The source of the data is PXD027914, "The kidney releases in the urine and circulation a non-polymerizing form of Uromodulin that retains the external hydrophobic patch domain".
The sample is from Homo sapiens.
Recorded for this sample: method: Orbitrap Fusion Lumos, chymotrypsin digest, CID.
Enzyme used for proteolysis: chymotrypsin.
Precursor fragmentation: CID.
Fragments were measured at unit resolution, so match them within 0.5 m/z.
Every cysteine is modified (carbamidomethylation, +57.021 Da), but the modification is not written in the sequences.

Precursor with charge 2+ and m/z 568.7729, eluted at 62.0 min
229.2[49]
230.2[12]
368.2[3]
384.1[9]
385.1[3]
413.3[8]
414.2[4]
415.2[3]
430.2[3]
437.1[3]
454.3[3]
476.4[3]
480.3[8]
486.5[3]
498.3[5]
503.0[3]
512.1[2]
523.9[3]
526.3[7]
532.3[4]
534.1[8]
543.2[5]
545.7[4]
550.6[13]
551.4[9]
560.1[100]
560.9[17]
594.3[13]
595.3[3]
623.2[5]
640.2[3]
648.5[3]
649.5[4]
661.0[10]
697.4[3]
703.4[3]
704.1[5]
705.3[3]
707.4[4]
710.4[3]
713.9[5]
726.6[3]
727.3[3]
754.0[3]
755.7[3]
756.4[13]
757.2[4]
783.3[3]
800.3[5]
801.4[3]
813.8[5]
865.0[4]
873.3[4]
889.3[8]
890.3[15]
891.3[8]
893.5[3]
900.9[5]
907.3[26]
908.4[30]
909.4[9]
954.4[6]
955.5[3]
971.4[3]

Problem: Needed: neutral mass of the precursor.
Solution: Using (m/z − 1.00728) × 2, the mass is 1135.531 Da.

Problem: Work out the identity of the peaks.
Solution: y4 at 480.3 | y5 +N at 594.3 | y6 +L at 707.4 | y7 +W at 893.5 | b3 +QDW at 430.2 | b4 +L at 543.2 | b8 at 971.4 | b3-NH3 at 413.3 | b4-NH3 at 526.3 | b6-NH3 at 697.4 | b8-NH3 at 954.4 | p-H2O 2+ at 560.1 | y5 M+1 at 595.3 | b8-NH3 M+1 at 955.5

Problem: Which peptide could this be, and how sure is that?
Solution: QDWLNGKEF (fairly high) / QDWLNGRTF (very low)
More than one sequence is compatible with the scan.

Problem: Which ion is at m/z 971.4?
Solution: The peak at m/z 971.4 is b8: the first 8 residues (QDWLNGKE), charge 1+.

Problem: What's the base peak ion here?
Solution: For m/z 560.1, the assignment is p-H2O 2+: the whole peptide after loss of water.

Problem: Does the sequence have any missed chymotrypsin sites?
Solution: Total missed: 2 (after W3 and L4).